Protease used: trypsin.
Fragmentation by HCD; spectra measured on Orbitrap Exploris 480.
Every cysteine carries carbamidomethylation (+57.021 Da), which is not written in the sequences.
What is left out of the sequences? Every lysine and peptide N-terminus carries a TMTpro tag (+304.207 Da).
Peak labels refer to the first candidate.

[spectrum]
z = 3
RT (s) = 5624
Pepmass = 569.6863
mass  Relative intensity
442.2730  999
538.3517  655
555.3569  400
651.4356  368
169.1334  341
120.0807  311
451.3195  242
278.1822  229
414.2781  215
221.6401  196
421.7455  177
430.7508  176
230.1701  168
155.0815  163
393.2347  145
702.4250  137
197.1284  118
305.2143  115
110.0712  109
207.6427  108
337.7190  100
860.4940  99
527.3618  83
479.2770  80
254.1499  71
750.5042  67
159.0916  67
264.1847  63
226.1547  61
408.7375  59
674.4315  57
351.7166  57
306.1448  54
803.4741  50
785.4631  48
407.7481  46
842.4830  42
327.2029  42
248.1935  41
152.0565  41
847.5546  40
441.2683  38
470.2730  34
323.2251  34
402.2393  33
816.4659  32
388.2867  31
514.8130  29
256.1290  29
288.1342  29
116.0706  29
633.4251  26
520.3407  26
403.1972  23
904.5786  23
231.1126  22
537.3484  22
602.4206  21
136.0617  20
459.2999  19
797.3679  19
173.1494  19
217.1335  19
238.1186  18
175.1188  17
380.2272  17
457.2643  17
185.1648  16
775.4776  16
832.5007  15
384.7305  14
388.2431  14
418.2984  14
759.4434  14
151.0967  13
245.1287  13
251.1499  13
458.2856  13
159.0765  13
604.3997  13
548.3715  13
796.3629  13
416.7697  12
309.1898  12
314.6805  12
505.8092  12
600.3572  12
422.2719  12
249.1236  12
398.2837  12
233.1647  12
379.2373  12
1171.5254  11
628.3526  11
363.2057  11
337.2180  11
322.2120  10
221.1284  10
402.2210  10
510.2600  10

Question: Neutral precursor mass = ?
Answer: Using (m/z − 1.00728) × 3, the mass is 1706.037 Da.

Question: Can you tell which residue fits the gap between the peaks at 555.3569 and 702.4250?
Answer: The residue mass of phenylalanine (F) is 147.0684, which matches the gap of 147.0681.

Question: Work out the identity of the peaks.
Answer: 451.3195 = y1 +K, 538.3517 = y2 +S, 651.4356 = y3 +L, 750.5042 = y4 +V, 847.5546 = y5 +P, 904.5786 = y6 +G, 442.2730 = b1 +H, 221.6401 = b1^2, 555.3569 = b2 +L, 278.1822 = b2^2, 702.4250 = b3 +F, 351.7166 = b3^2, 803.4741 = b4 +T, 402.2393 = b4^2, 860.4940 = b5 +G, 430.7508 = b5^2, 479.2770 = b6^2 +P, 520.3407 = y2-H2O, 633.4251 = y3-H2O, 537.3484 = b2-H2O, 785.4631 = b4-H2O, 393.2347 = b4-H2O^2, 842.4830 = b5-H2O, 421.7455 = b5-H2O^2, 470.2730 = b6-H2O^2, 414.2781 = a1, 527.3618 = a2, 674.4315 = a3, 775.4776 = a4, 832.5007 = a5, 155.0815 = int. GP, 159.0765 = int. TG, 169.1334 = int. PV-CO, 197.1284 = int. PV, 221.1284 = int. FT-CO, 231.1126 = int. FT-H2O, 238.1186 = int. TGP-H2O, 249.1236 = int. FT, 254.1499 = int. GPV, 256.1290 = int. TGP, 288.1342 = int. FTG-H2O, 306.1448 = int. FTG, 403.1972 = int. FTGP, 110.0712 = imm(H), 120.0807 = imm(F), 305.2143 = cleaved tag

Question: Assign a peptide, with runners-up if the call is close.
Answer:
1. HLFTGPVLSK (confident)

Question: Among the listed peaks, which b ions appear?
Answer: b1, b2, b3, b4, b5 and b6.

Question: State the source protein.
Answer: Fumarylacetoacetase (FAH, P16930), residues 48 to 57.